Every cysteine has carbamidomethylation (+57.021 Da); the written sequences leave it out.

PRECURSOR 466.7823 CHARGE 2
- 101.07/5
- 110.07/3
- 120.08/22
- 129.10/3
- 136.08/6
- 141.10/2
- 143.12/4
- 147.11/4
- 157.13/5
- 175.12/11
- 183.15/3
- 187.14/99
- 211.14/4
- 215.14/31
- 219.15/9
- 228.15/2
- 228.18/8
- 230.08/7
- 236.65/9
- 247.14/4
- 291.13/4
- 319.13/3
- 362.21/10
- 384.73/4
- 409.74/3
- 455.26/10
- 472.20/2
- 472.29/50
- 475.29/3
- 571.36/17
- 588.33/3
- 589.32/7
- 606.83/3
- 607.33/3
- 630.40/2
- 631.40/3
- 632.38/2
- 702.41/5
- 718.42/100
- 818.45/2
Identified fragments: 175.12 y1, 472.29 y4, 236.65 y4 2+, 571.36 y5, 718.42 y6, 215.14 b2, 362.21 b3, 455.26 y4-NH3, 187.14 a2, 183.15 internal PL-CO, 211.14 internal PL, 219.15 internal FV-CO, 247.14 internal FV, 120.08 imm. F
Proposed peptide: TIFVPLSR
Assignment confidence: 98%
Not ruled out: none
Theoretical neutral mass: 931.5491 Da
Error: +1.0 ppm
Matched intensity: 79%
Backbone bonds with an ion: 4 of 7
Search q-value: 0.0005
Measured neutral mass: 931.550 Da
Order taken from the database: T1-I2, P5-S7

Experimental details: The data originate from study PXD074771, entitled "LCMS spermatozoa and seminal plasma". Species: Equus caballus. Sample details: material: spermatozoa (semen pellet). Digested with trypsin. Mass spectrometer Q Exactive HF, fragmentation HCD.